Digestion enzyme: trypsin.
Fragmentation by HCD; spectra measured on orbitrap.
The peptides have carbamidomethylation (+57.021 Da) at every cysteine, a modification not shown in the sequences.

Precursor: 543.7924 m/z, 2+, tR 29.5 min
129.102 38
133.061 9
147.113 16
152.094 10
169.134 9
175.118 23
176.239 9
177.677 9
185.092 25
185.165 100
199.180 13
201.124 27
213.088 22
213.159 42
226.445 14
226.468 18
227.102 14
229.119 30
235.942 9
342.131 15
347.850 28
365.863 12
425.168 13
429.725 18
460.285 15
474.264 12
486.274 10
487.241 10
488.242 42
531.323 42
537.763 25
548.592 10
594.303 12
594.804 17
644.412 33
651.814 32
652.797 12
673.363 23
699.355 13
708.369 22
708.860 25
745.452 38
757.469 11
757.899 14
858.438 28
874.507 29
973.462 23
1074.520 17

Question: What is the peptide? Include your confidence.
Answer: DPETIATAIR (99%)

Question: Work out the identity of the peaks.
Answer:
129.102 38 ?
133.061 9 ?
147.113 16 ?
152.094 10 ?
169.134 9 ?
175.118 23 y1
176.239 9 ?
177.677 9 ?
185.092 25 a2
185.165 100 ?
199.180 13 ?
201.124 27 ?
213.088 22 b2
213.159 42 ?
226.445 14 ?
226.468 18 ?
227.102 14 ?
229.119 30 ?
235.942 9 ?
342.131 15 b3
347.850 28 ?
365.863 12 ?
425.168 13 b4-H2O
429.725 18 ?
460.285 15 y4
474.264 12 ?
486.274 10 y9++
487.241 10 ?
488.242 42 ?
531.323 42 y5
537.763 25 ?
548.592 10 ?
594.303 12 ?
594.804 17 ?
644.412 33 y6
651.814 32 ?
652.797 12 ?
673.363 23 ?
699.355 13 ?
708.369 22 ?
708.860 25 ?
745.452 38 y7
757.469 11 ?
757.899 14 ?
858.438 28 ?
874.507 29 y8
973.462 23 ?
1074.520 17 ?
Further peaks fit a co-eluting peptide: IVLDLTDGQGKPSER, charge 3, m/z 543.29; its peaks: b2 213.159, y4 488.242, y6 673.363, y8 858.438, y9 973.462, y10 1074.520